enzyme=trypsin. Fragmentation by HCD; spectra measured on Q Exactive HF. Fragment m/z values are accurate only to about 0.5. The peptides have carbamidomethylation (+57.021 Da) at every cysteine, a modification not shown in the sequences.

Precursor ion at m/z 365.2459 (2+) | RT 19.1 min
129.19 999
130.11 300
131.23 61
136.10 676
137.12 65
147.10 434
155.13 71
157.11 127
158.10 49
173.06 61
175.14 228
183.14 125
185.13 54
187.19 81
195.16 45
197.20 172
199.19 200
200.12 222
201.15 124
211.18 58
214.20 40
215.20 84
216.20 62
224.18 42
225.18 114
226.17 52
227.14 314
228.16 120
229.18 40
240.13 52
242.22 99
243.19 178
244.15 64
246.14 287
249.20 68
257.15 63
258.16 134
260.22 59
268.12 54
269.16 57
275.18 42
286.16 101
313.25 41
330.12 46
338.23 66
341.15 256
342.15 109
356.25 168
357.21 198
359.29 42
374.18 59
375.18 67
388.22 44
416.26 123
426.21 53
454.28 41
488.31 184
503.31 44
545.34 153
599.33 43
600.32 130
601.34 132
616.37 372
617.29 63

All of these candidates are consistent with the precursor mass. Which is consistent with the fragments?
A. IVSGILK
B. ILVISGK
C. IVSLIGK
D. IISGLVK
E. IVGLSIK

D; IISGLVK. The number of matched b and y ions is 5 for A, 4 for B, 3 for C, 7 for D and 3 for E.

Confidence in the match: probable, 95%
Fragment assignments: y1-H2O (129.19) | y1 (147.10) | y6 (616.37) | b2 (227.14) | y2 (246.14) | y3-H2O (341.15) | a2 (199.19) | parent-H2O++ (356.25) | y4 (416.26) | a3 (286.16) | y6 13C (617.29) | y5 (503.31) | y6-NH3 (599.33) | y3 (359.29)